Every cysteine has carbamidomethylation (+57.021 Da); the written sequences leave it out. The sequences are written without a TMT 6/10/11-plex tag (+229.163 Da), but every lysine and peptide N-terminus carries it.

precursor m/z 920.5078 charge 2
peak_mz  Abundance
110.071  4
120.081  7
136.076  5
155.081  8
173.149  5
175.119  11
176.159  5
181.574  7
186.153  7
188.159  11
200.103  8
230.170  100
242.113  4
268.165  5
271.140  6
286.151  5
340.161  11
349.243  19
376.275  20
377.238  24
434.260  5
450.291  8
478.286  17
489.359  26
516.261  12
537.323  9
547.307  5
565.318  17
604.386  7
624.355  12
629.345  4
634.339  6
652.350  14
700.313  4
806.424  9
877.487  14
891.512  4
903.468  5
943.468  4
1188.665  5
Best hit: FTSSPGLSTEDLK
Estimated confidence: confident, 99%
Also possible: none close
Precursor error: -1.1 ppm
Intensity explained: 71%
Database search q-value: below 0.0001
Protein match: Peripheral plasma membrane protein CASK (Cask, O70589)
Residues: 48-60
Observed mass: 1839.001 Da
Marked peaks:
y1	376.275
y2	489.359
y3	604.386
y9	1188.665
b1	377.238
b2	478.286
b3	565.318
b4	652.350
b6	806.424
y10-H2O++	629.345
b3-H2O	547.307
b4-H2O	634.339
a1	349.243
a2	450.291
a3	537.323
a4	624.355
int PG	155.081
int SPG	242.113
int PGL	268.165
imm F	120.081
intact tag	230.170

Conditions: Organism of origin: Mus musculus. Sample details: strain: C57BL/6J background; material: hippocampus; time: postnatal day 20; extract: total proteome (phospho-enrichment flow-through), high-pH reversed-phase fraction; tmt mix: 5 control and 5 Ndr1/2 double knockout hippocampi; fraction: high-pH fraction 4. Digestion enzyme: trypsin. Mass spectrometer: Orbitrap Eclipse. Fragmentation method: HCD.